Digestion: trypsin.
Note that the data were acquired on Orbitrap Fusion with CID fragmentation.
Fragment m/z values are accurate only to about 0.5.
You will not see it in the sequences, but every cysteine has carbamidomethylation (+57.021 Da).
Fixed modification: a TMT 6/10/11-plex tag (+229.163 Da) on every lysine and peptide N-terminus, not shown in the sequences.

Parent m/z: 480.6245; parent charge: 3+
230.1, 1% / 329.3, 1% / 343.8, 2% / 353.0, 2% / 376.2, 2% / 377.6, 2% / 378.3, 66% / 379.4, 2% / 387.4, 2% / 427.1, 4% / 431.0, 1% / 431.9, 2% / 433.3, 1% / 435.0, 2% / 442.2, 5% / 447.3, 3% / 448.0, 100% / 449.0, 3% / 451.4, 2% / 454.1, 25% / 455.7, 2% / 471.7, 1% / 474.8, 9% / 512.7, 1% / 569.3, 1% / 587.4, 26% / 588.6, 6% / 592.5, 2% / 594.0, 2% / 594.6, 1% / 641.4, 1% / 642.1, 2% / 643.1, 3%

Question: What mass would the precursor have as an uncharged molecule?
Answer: 1438.852 Da; that is (m/z − 1.00728) times 3.

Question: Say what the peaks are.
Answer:
455.7 b5-H3PO4^2
378.3 b3-H3PO4^2 or y6-H3PO4^2
587.4 y4 or b1
448.0 parent-H3PO4^3
474.8 parent-H2O^3

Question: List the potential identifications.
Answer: KS(ph)VPGGK (prob. 95%)

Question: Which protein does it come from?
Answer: Ras/Rap GTPase-activating protein SynGAP (Syngap1, F6SEU4), residues 108 to 114.

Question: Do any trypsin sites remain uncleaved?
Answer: The sequence shows 1: after K1.